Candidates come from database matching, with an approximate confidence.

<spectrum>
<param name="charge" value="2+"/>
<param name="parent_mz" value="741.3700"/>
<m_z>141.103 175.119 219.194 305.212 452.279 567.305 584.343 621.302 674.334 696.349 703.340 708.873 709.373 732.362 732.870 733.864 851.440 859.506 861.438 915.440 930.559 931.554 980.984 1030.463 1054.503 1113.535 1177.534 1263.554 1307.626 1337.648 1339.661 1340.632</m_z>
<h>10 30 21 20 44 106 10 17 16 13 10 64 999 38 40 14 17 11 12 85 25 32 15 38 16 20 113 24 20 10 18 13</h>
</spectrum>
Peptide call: (itraq8)-FDFFGM(ox)LER
Confidence in the match: very high, 99%
PTMs: an iTRAQ 8-plex tag on the N-terminus and oxidation on M6 | Molecular formula: C62[13C]7H100N15[15N]O18S | Calculated mass: 1480.7327 Da | Species: Phaeodactylum tricornutum
Ion assignments:
y_1	175.119
tag ion	305.212
b_1	452.279
b_2	567.305
y_5	621.302
precursor-CH4SO(2+)	709.373
precursor-H2O(2+)	732.362
precursor-NH3(2+)	732.870
y_7-CH4SO	851.440
b_4	861.438
y_7	915.440
y_8	1030.463
b_8	1307.626

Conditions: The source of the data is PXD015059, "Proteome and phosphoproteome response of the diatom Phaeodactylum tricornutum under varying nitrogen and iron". The sample derives from Phaeodactylum tricornutum. Sample details: material: cells. Digest: trypsin. Measured on LTQ Orbitrap Velos.